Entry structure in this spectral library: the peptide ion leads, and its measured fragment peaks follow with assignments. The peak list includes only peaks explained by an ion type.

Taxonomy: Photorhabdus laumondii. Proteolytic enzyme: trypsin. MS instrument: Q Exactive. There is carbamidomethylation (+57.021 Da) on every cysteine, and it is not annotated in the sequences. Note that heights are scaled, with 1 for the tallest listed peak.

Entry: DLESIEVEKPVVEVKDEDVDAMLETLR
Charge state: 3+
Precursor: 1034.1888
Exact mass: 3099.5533
#Peak m/z	height	annotation
228.171	0.084	int VK
229.118	0.443	b2
330.166	0.103	a3
358.161	0.268	b3
389.251	0.134	y3
425.240	0.093	int PVVE
427.182	0.427	b4-H2O
445.194	0.313	b4
524.309	0.082	int PVVEV
540.267	0.287	b5-H2O
558.278	0.129	b5
652.403	0.148	int PVVEVK
669.310	0.081	b6-H2O
687.321	0.228	b6
767.874	0.220	y13^2
768.376	0.278	b7-H2O
786.389	0.118	b7
817.411	0.173	y14^2
833.456	0.284	y7
905.481	0.166	b16^2
915.151	0.080	y24^3
931.466	0.081	y16^2
948.480	0.252	y8
1028.525	0.166	p-NH3^3
1029.526	0.428	y18^2
1047.552	0.242	y9
1093.573	0.207	y19^2
1158.096	0.199	y20^2
1158.599	0.339	y20^2 iso1
1162.577	0.270	y10
1207.636	0.266	y21^2
1239.651	0.095	b11
1263.155	0.110	y22-H2O^2
1272.161	0.458	y22^2
1291.623	0.445	y11
1328.699	0.115	y23^2
1372.217	0.178	y24^2
1406.650	1.000	y12
1467.764	0.178	b13
1534.746	0.252	y13
1566.828	0.155	b14
1633.814	0.079	y14
2058.058	0.086	y18
Estimated probability: 99%

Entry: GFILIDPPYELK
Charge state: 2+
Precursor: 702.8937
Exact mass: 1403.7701
#Peak m/z	height	annotation
120.081	0.111	immonium F
129.103	0.015	y1-H2O
130.087	0.014	y1-NH3
136.076	0.012	immonium Y
147.113	0.027	y1
177.102	0.105	a2
199.181	0.111	int IL-CO
205.098	0.206	b2
213.087	0.010	int DP
227.176	0.080	int IL
229.118	0.012	int ID
233.165	0.017	int FI-CO
260.197	0.022	y2
261.160	0.011	int FI
290.186	0.020	a3
318.182	0.477	b3
342.203	0.018	int LID
358.176	0.012	int PPY
371.231	0.012	y3-H2O
373.709	0.020	y6^2
389.239	0.015	y3
390.168	0.020	int PYE
403.272	0.051	a4
431.266	0.141	b4
455.286	0.012	int ILID
487.220	0.052	int PPYE
516.355	0.012	a5
544.353	0.010	b5
552.303	0.010	y4
600.303	0.047	int PPYEL
649.355	0.062	y5
728.398	0.058	y6-H2O
746.409	1.000	y6
861.435	0.117	y7
974.520	0.090	y8
1087.606	0.086	y9
1200.683	0.010	y10
Estimated probability: 99%

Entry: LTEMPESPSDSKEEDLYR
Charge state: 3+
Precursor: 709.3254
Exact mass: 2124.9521
#Peak m/z	height	annotation
167.082	0.020	int SP-H2O
175.119	0.041	y1
185.093	0.042	int SP
187.144	0.209	a2
197.129	0.254	b2-H2O
199.108	0.066	int PE-CO
203.103	0.036	int TE-CO
213.088	0.027	int TE-H2O
215.139	0.166	b2
227.103	0.132	int PE
231.098	0.112	int TE
233.096	0.055	int EM-CO
261.091	0.036	int EM
296.124	0.023	int PES-H2O
314.135	0.183	int PES
326.172	0.369	b3-H2O
338.182	0.023	y2
344.182	0.219	b3
358.144	0.021	int EMP
362.137	0.036	int TEM
387.150	0.025	int SPSD
451.267	0.106	y3
457.213	0.018	b4-H2O
475.222	0.028	b4
520.258	0.055	y8^2
566.294	0.033	y4
613.247	0.051	int PESPSD
621.289	0.017	y10^2
660.808	0.014	y11-H2O^2
661.306	0.014	y11-NH3^2
669.813	0.219	y11^2
695.335	0.050	y5
704.324	0.058	y12-H2O^2
713.329	0.322	y12^2
768.846	0.043	y13-H2O^2
777.849	0.075	y13^2
817.372	0.086	y14-H2O^2
824.380	0.090	y6
826.377	1.000	y14^2
882.894	0.015	y15-H2O^2
883.391	0.018	y15-NH3^2
891.897	0.161	y15^2
947.412	0.055	y16-H2O^2
952.470	0.030	y7
956.421	0.058	y16^2
956.919	0.081	y16^2 iso1
1006.940	0.047	y17^2
1039.508	0.110	y8
1154.533	0.033	y9
1241.560	0.041	y10
1242.578	0.020	y10 iso1
1338.619	0.222	y11
1425.654	0.083	y12
1651.758	0.028	y14
Estimated probability: 99%

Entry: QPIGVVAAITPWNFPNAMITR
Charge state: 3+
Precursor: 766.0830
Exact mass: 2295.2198
#Peak m/z	height	annotation
159.092	0.047	immonium W
171.113	0.032	int IG
175.119	0.050	y1
212.103	0.031	int PN
256.144	0.176	int PW-CO
268.166	0.030	int PIG
276.167	0.061	y2
283.141	0.036	int PNA
284.139	0.223	int PW
301.130	0.042	int WN
339.203	0.039	b3
367.234	0.039	int PIGV
379.198	0.122	b4-NH3
389.251	0.045	y3
398.183	0.297	int PWN
401.716	0.133	y7^2
466.304	0.041	int PIGVV
475.251	0.040	y8^2
478.267	0.205	b5-NH3
495.294	0.039	b5
499.227	0.028	int TPWN
520.292	0.049	y4
537.341	0.035	int PIGVVA
545.252	0.090	int PWNF
577.336	0.133	b6-NH3
591.330	0.057	y5
594.363	0.066	b6
647.392	0.037	b7-H2O
648.374	0.104	b7-NH3
673.838	0.152	y11^2
705.371	0.093	y6
718.426	0.101	b8-H2O
719.417	0.090	b8-NH3
724.363	0.033	y12^2
736.436	0.212	b8
785.400	0.032	y7-NH3
802.425	1.000	y7
831.516	0.069	b9-H2O
832.508	0.042	b9-H2O iso1
849.521	0.109	b9
932.563	0.158	b10-H2O
949.494	0.294	y8
1046.509	0.038	y9-NH3
1063.537	0.397	y9
1249.618	0.108	y10
1329.646	0.067	y11-NH3
1346.671	0.309	y11
1447.715	0.028	y12
Estimated probability: 99%

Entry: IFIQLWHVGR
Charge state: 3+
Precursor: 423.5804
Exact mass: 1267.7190
#Peak m/z	height	annotation
101.072	0.156	immonium Q
110.072	0.043	immonium H
120.081	0.769	immonium F
159.092	0.072	immonium W
175.119	0.072	y1
214.155	0.102	int IQ-CO
232.141	0.208	y2
233.165	1.000	a2
234.638	0.128	y4^2
237.134	0.028	int HV
242.150	0.380	int IQ
261.160	0.261	b2
272.177	0.010	int LW-CO
300.171	0.014	int LW
319.164	0.032	y5-NH3^2
324.145	0.027	int WH
327.678	0.089	y5^2
331.209	0.202	y3
355.234	0.083	int IQL
384.219	0.089	y6^2
389.218	0.184	int FIQ
437.229	0.028	int LWH
439.737	0.339	y7-NH3^2
448.249	0.132	y7^2
451.243	0.014	y4-NH3
468.268	0.424	y4
502.303	0.035	b4
504.791	0.204	y8^2
536.297	0.013	int LWHV
569.810	0.010	y9-NH3^2
578.323	0.104	y9^2
637.317	0.026	y5-NH3
654.347	0.586	y5
767.431	0.592	y6
878.464	0.097	y7-NH3
895.491	0.369	y7
Estimated probability: 99%